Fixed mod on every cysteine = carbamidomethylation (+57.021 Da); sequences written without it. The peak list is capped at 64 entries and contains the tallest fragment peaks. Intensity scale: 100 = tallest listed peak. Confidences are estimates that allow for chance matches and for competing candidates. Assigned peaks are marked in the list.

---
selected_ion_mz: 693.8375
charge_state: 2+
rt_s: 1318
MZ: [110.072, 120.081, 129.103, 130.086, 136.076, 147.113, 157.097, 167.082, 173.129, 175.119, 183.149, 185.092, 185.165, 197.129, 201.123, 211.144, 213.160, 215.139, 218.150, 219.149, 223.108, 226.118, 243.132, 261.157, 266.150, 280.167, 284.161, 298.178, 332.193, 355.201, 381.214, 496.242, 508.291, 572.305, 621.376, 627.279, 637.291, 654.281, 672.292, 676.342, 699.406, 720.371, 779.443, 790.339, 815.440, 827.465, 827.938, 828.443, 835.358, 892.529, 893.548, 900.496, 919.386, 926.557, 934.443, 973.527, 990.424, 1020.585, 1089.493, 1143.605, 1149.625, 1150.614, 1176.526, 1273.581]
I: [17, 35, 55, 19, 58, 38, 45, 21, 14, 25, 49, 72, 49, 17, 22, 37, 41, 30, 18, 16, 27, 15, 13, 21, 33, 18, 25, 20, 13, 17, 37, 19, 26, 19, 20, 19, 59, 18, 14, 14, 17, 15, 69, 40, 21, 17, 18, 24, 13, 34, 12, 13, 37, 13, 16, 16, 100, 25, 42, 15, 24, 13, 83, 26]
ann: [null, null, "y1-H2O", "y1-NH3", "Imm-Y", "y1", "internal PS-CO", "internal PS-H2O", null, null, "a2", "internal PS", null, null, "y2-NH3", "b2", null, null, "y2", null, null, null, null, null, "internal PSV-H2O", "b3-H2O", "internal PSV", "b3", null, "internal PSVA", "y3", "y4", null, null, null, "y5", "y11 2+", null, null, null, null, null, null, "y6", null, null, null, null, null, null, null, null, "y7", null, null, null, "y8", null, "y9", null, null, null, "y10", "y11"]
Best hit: IPSVAEYMDYAK
Posterior probability: 0.99
Next best: none
Mods: none
Formula: C63H95N13O20S
Theoretical neutral mass: 1385.6537 Da
Error: +4.9 ppm
Source protein: Aconitate hydratase B (VC_0604, Q9KUB8)
Species: Vibrio cholerae
Measured neutral mass: 1385.660 Da
Order taken from the database: none

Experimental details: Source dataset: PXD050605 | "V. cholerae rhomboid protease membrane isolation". The sample originates from Vibrio cholerae O1 biovar El Tor str. N16961. Protein digestion was performed with trypsin. The instrument used was Orbitrap Fusion Lumos.